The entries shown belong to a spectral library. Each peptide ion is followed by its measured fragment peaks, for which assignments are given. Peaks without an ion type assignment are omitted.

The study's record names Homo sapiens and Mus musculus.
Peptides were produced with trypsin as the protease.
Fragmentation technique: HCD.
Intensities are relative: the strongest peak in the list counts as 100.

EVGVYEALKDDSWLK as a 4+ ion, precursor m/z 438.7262
129.10 -> 94 "y1-H2O"
130.09 -> 15 "y1-NH3"
136.08 -> 100 "imm. Y"
147.11 -> 30 "y1"
157.10 -> 9 "int(VG)"
159.09 -> 14 "imm. W"
201.12 -> 14 "a2"
211.11 -> 10 "b2-H2O"
229.12 -> 5 "b2"
242.19 -> 6 "y2-H2O"
260.20 -> 17 "y2"
265.12 -> 6 "int(YE-CO)"
268.13 -> 6 "b3-H2O"
286.14 -> 13 "b3"
293.11 -> 6 "int(YE)"
357.21 -> 8 "a4"
364.15 -> 3 "int(YEA)"
367.20 -> 7 "b4-H2O"
385.21 -> 8 "b4"
446.22 -> 12 "y7²⁺"
502.78 -> 8 "y8²⁺"
533.31 -> 7 "y4"
538.29 -> 14 "y9²⁺"
593.81 -> 11 "y10-H2O²⁺"
602.81 -> 6 "y10²⁺"
648.33 -> 5 "y5"
745.35 -> 5 "y6-H2O"
763.36 -> 28 "y6"
891.45 -> 15 "y7"
How sure: very strong, 99%

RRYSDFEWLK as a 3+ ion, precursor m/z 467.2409
120.08 -> 59 "imm. F"
129.10 -> 84 "y1-H2O"
130.09 -> 60 "y1-NH3"
136.08 -> 71 "imm. Y"
147.11 -> 66 "y1"
159.09 -> 48 "imm. W"
260.20 -> 6 "y2"
263.10 -> 6 "int(DF)"
339.67 -> 29 "b5²⁺"
413.20 -> 7 "b6²⁺"
477.72 -> 100 "b7²⁺"
570.76 -> 56 "b8²⁺"
613.30 -> 11 "y9-H2O²⁺"
627.31 -> 14 "b9²⁺"
661.30 -> 6 "b5-NH3"
678.32 -> 6 "b5"
954.44 -> 7 "b7"
How sure: strong, 95%

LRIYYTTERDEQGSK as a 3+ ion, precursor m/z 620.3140
129.10 -> 72 "y1-H2O"
130.09 -> 43 "y1-NH3"
136.08 -> 22 "imm. Y"
147.11 -> 56 "y1"
216.14 -> 12 "y2-H2O"
234.14 -> 27 "y2"
253.16 -> 33 "b2-NH3"
270.19 -> 12 "b2"
291.17 -> 24 "y3"
402.20 -> 8 "y4-NH3"
410.20 -> 15 "y7²⁺"
419.22 -> 13 "y4"
546.34 -> 12 "b4"
548.26 -> 10 "y5"
614.31 -> 60 "prec-H2O³⁺"
614.64 -> 99 "prec-NH3³⁺"
656.34 -> 42 "b10²⁺"
663.29 -> 5 "y6"
709.40 -> 22 "b5"
720.86 -> 66 "b11²⁺"
738.83 -> 12 "y12²⁺"
784.89 -> 36 "b12²⁺"
785.39 -> 40 "b12²⁺+i"
792.45 -> 7 "b6-H2O"
793.42 -> 6 "b6-NH3"
795.37 -> 33 "y13²⁺"
802.37 -> 11 "y7-NH3"
804.89 -> 6 "b13-NH3²⁺"
810.45 -> 10 "b6"
813.40 -> 89 "b13²⁺"
847.91 -> 27 "b14-H2O²⁺"
856.91 -> 100 "b14²⁺"
864.91 -> 13 "y14-NH3²⁺"
1040.54 -> 12 "b8"
How sure: very strong, 99%